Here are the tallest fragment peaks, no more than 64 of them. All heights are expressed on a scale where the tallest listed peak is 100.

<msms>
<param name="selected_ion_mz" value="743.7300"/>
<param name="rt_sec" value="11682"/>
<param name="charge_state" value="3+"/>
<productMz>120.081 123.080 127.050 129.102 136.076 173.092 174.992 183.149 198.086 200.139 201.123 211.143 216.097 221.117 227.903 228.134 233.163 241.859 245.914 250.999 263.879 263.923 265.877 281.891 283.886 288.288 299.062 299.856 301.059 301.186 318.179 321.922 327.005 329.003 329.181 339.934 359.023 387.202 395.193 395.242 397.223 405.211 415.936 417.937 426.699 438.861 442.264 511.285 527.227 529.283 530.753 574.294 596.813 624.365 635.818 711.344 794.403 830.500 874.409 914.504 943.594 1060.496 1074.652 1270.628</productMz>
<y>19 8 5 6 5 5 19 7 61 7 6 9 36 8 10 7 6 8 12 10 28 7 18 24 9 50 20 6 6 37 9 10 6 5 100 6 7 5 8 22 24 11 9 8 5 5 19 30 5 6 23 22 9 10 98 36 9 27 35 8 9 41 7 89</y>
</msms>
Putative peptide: [Carbamyl]-TALLSLFGIPLWYHSQSPR - 99%
Mods: carbamylation on the N-terminus
Formula: C105H157N27O27
Precursor error: -2.7 ppm
Intensity explained: 62%
Protein match: SUN domain-containing protein 2 (SUN2, Q9UH99)
Precursor neutral mass: 2228.168 Da
Stretches of unproven order: T1-A2, S5-L6, F7-I9, P10-L11, S15-R19
Interpreted peaks:
120.081: imm. F
136.076: imm. Y
183.149: int IP-CO
198.086: b2-H2O
201.123: int LS
211.143: int IP
216.097: b2
301.186: a3
318.179: int LFG
329.181: b3
397.223: int PLW
405.211: int SLFG
442.264: b4
511.285: b5-H2O
530.753: y8^2
574.294: y5
624.365: b6-H2O
635.818: y10^2
711.344: y6
794.403: y13^2
874.409: y7
1060.496: y8
1270.628: y10

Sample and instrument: Species of origin: Homo sapiens. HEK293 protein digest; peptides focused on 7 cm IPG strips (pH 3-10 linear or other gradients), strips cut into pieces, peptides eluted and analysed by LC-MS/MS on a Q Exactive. Recorded for this sample: run type: fraction series; strain: HEK293; material: cells; dose: 1 mg peptide; fraction: 06. Digestion: trypsin. The data were collected using HCD fragmentation.